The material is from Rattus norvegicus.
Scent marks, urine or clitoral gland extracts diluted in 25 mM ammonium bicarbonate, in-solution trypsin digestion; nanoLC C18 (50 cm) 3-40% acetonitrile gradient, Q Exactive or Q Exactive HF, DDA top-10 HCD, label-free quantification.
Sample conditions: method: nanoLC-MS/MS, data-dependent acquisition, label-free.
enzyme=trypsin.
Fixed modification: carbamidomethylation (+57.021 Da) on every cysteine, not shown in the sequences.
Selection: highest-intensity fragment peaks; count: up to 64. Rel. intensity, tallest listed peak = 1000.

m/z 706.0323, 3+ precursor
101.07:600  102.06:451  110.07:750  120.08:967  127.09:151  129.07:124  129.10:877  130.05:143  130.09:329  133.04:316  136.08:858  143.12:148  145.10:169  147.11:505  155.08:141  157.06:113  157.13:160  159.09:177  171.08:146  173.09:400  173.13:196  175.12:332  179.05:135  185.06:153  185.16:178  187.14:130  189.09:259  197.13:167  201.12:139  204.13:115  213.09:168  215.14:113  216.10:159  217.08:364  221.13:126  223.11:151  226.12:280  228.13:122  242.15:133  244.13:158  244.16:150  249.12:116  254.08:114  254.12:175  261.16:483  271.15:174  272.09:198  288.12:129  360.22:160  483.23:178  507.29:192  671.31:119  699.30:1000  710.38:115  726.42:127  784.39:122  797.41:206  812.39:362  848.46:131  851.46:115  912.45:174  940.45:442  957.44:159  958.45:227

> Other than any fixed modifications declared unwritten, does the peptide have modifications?
None.

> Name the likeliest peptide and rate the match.
NRPDSELQLNTGNGLFVNK
Match probability: 0.99

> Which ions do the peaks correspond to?
147.11  y(1)
261.16  y(2)
360.22  y(3)
507.29  y(4)
848.46  y(8)
271.15  b(2)
483.23  b(4)
699.30  b(6)
812.39  b(7)
940.45  b(8)
129.10  y(1)-H2O
130.09  y(1)-NH3
244.13  y(2)-NH3
254.12  b(2)-NH3
671.31  a(6)
784.39  a(7)
912.45  a(8)
101.07  imm. Q
102.06  imm. E
120.08  imm. F

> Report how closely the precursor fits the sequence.
The deviation from the calculated m/z of 706.0309 is +2.0 ppm.

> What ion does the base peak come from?
Ion b(6) is the peak at m/z 699.30: the first 6 residues (NRPDSE), charge 1+.

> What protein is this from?
Alpha-1-antiproteinase (Serpina1, P17475), residues 122 to 140 (other genes whose proteins hold it: 1).